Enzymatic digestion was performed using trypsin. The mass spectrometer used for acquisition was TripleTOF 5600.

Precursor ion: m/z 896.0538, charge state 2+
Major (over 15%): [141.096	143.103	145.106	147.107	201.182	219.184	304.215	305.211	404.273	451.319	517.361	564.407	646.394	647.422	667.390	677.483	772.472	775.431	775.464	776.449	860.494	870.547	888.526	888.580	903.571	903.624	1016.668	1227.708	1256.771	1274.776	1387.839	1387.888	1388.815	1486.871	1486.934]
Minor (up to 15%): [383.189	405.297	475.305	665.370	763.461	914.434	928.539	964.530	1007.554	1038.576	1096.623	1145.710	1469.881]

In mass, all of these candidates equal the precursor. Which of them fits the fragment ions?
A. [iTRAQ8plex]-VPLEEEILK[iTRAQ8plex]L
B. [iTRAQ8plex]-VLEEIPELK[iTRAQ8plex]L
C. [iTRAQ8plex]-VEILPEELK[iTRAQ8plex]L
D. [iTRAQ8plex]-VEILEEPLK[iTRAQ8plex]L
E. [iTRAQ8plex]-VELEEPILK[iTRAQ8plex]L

B. Match counts for b and y ions: 5 for A, 12 for B, 6 for C, 8 for D and 8 for E.

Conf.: 99%
Assignments: y2 = 564.407, y3 = 677.483, y5 = 903.571, y6 = 1016.668, y7 = 1145.710, y8 = 1274.776, y9 = 1387.839, b1 = 404.273, b2 = 517.361, b4 = 775.464, b5 = 888.526, b8 = 1227.708, b7-H2O = 1096.623, intact tag = 305.211